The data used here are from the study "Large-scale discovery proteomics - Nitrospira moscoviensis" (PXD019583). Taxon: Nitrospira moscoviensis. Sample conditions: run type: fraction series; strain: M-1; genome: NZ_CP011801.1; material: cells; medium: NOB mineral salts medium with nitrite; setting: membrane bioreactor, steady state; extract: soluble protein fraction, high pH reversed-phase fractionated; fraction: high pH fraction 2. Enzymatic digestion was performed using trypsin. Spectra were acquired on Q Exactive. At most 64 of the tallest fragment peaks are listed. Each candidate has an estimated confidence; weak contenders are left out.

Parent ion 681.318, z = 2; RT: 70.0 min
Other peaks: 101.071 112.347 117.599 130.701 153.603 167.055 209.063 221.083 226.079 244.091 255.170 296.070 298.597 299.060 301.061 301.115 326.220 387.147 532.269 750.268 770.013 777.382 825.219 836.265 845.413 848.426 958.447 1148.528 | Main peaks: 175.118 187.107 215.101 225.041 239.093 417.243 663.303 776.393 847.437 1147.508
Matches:
1. DVGDQALMDLER - very strong, 99%
Modified residues: none | Calculated mass: 1360.6293 Da | Intensity explained: 47% | Bond coverage: 7 of 11 | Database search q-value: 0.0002 | Species: Nitrospira moscoviensis | Measured neutral mass: 1360.621 Da | Order not fixed by the main ion series: D1-V2, G3-D4, Q5-A6, L10-E11
Labelled peaks: y1 (175.12), y3 (417.24), y4 (532.27), y5 (663.30), y6 (776.39), b2 (215.10), b4 (387.15), a2 (187.11), internal-DQ (244.09), imm Q (101.07)